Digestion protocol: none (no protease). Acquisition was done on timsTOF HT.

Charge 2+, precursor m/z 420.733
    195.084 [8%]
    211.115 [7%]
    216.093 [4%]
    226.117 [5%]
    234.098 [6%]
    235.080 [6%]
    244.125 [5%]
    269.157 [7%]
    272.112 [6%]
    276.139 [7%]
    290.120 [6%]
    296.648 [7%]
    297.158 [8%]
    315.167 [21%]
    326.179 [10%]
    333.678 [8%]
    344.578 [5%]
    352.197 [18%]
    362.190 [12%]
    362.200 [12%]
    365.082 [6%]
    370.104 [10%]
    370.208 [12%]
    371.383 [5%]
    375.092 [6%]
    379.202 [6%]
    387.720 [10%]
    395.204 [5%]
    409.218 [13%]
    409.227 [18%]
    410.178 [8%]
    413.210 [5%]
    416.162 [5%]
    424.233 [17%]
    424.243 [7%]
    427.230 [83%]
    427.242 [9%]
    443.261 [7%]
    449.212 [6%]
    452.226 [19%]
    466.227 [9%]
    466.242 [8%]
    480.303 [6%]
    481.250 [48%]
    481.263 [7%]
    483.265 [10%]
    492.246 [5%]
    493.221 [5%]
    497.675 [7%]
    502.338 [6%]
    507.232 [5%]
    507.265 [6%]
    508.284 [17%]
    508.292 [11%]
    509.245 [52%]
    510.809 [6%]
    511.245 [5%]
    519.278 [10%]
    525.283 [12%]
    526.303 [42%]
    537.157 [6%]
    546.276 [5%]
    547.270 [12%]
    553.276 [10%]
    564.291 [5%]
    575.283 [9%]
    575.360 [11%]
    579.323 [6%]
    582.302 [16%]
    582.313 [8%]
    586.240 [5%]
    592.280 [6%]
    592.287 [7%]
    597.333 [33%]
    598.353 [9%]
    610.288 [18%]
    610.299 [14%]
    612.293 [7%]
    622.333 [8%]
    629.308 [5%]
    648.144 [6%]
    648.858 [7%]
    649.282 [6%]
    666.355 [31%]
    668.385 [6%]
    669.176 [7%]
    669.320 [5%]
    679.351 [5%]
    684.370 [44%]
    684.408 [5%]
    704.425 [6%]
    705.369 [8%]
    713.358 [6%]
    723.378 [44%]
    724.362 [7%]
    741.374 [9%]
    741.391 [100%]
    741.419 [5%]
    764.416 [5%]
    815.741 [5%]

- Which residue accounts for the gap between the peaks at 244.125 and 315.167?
  Between the peaks lies a gap of 71.042, matching alanine (A), for which the residue mass is 71.037.

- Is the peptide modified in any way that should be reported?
  Nope.

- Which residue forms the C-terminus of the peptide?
  It is leucine or isoleucine (L/I).

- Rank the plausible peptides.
  VGSAVGHTL - 99%

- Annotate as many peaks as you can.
  y8: 741.391
y4: 427.230
y8-H2O: 723.378
y7: 684.370
y5: 526.303
y6: 597.333
y7-H2O: 666.355
b4: 315.167
y3-H2O: 352.197
y4-H2O: 409.218
y3: 370.208
y8-H2O++: 362.190
y5-H2O: 508.292
y7-H2O++: 333.678
b4-H2O: 297.158
y6-H2O: 579.323
b3: 244.125
int. VGHT: 395.204
b3-H2O: 226.117

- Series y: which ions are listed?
  y3, y4, y5, y6, y7 and y8.

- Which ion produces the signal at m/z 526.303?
  The peak at m/z 526.303 is assigned to y5, which represents the last 5 residues (VGHTL), charge 1+.